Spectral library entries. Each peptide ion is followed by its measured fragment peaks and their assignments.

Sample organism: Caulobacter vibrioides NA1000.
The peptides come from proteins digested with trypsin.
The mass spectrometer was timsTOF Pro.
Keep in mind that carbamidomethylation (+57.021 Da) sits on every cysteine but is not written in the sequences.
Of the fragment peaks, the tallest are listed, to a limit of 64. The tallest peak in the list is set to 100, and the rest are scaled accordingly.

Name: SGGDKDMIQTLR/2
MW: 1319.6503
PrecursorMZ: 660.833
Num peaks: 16
288.202 1 y2
389.252 2 y3
500.284 1 y4-NH3
502.780 3 y8++
517.310 5 y4
560.230 5 b6
617.321 1 y11++
630.396 4 y5
691.273 2 b7
761.432 5 y6
804.359 2 b8
876.461 9 y7
1004.556 3 y8
1176.605 4 y10
1302.652 5
1320.661 100 p
How sure: 0.99

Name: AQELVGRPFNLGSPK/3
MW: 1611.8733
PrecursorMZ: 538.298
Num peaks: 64
244.165 22 y2
278.151 3
301.147 3 a3
312.118 3 b3-NH3
329.144 5 b3
331.195 7 y3
354.693 3
370.208 7 y4-H2O
388.218 4 y4
430.242 5 y8++
442.228 5 b4
453.238 3
472.253 5 int PFNL
492.597 3
496.246 3
508.026 4
508.623 2
508.949 14
511.298 3
514.619 3 y14+++
516.615 4
521.608 3
529.287 3
533.956 2
555.324 3
573.295 4
577.322 6 y11-H2O++
586.335 30 y11++
599.291 3
611.316 3
615.342 3 y6
618.314 3
623.834 3
627.372 5
666.877 3
671.365 3
689.383 3
690.399 3
697.388 5
698.380 4 y13-H2O++
698.893 5 y13-NH3++
708.378 2
743.404 4
754.916 3
770.898 2
771.426 4 y14++
801.438 7
829.439 5
859.470 10 y8
861.484 3
869.513 3
895.483 3
913.485 4
928.499 2
929.510 4
1041.581 4
1053.581 7
1142.628 3
1170.624 8
1171.651 4 y11
1172.664 36
1284.744 35 y12
1413.787 100 y13
1523.820 23 y14-H2O
How sure: 0.99

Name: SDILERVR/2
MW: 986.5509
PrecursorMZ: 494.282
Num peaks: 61
202.117 1
213.103 1
219.637 1
253.090 2
256.142 1
274.190 1 y2
280.164 2 y4++
282.145 1
298.145 1 b3-H2O
316.148 2 b3
321.184 1
338.183 2
367.612 2
380.161 1
388.198 4
393.204 1
397.120 1
413.259 2 y3-NH3
416.729 1
419.222 1
424.211 1
437.248 1
442.756 3
446.204 1
466.248 1
472.285 1
479.280 1
483.202 1
485.277 2 p-H2O++
485.780 2 p-H2O++ M+1
486.785 2
499.298 3
500.233 1
511.265 1
515.253 1
516.311 1
533.312 1
537.325 1
542.308 14 y4-NH3
559.329 5 y4
579.250 1
629.265 3
630.399 4
631.304 1
639.382 1
645.361 2
649.292 1
655.392 17 y5-NH3
677.338 1
687.378 1
695.351 1
714.376 8 b6
715.390 1
742.403 2
746.339 1
768.477 5 y6-NH3
774.386 3
785.501 20 y6
824.395 1
900.519 4 y7
987.562 100
How sure: 0.95